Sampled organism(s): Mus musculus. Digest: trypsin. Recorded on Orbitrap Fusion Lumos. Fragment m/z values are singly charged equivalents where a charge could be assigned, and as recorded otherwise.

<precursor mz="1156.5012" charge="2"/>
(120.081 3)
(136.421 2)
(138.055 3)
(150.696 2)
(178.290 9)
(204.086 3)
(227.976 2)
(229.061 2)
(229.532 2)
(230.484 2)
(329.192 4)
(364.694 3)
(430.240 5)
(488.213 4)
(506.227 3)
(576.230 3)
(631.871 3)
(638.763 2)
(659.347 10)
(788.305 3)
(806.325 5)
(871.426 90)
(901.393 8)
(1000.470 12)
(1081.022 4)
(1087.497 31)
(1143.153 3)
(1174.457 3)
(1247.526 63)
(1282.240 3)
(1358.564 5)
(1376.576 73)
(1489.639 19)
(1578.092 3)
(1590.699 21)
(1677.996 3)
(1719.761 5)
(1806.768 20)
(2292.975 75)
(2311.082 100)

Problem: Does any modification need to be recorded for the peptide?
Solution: Modified: yes (carbamidomethylation on C10).

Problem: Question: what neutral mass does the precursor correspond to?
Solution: The neutral mass is 2310.988 Da, from (m/z − 1.00728) × 2.

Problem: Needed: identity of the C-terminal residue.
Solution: R, that is, arginine.

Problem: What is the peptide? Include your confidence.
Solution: QTFESETLEC[Carbamidomethyl]SEPDTQTGPR
Chance of being right: 99%

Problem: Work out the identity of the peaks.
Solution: 329.192 -> y3; 430.240 -> y4; 659.347 -> y6; 871.426 -> y8; 1000.470 -> y9; 1087.497 -> y10; 1247.526 -> y11; 1376.576 -> y12; 1489.639 -> y13; 1590.699 -> y14; 1719.761 -> y15; 1806.768 -> y16; 506.227 -> b4; 1358.564 -> y12-H2O; 488.213 -> b4-H2O; 576.230 -> b5-NH3; 806.325 -> b7-NH3; 120.081 -> imm(F)

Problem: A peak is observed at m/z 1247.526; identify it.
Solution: The peak at m/z 1247.526 is y11: the last 11 residues (CSEPDTQTGPR), charge 1+.

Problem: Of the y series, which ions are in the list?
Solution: y3, y4, y6, y8, y9, y10, y11, y12, y13, y14, y15 and y16.

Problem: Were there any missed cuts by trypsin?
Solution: None.

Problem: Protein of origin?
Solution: Dedicator of cytokinesis protein 8 (Dock8, Q8C147), residues 161 to 180.